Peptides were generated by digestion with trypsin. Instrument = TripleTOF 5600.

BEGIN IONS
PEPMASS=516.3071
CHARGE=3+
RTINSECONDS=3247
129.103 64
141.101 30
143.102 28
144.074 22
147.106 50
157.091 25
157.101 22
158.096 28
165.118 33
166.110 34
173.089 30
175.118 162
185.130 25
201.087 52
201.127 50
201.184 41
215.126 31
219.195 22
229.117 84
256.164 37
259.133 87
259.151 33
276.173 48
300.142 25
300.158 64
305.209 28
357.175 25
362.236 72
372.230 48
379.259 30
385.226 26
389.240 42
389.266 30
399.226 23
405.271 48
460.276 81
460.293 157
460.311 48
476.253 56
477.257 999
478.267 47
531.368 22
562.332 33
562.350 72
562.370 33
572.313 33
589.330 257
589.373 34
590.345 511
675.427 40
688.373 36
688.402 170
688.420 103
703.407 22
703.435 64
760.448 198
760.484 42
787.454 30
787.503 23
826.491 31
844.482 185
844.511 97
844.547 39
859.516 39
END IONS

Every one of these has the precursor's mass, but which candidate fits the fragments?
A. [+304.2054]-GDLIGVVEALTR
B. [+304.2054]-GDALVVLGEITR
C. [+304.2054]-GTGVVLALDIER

[+304.2054]-GDLIGVVEALTR, listed as A.

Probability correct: 99%
Explained peaks: 477.257 [b2] | 590.345 [b3] | 589.330 [y5] | 760.448 [b5] | 844.482 [y8] | 688.402 [y6] | 175.118 [y1] | 460.293 [y4] | 229.117 [internal DL] | 362.236 [b1] | 562.350 [a3] | 703.435 [b4] | 201.087 [internal EA] | 372.230 [y3-17] | 859.516 [b6] | 256.164 [internal GVV] | 572.313 [y5-17] | 826.491 [y8-18] | 787.454 [y7] | 385.226 [y7-18^2+] | 185.130 [internal AL] | 399.226 [internal DLIG]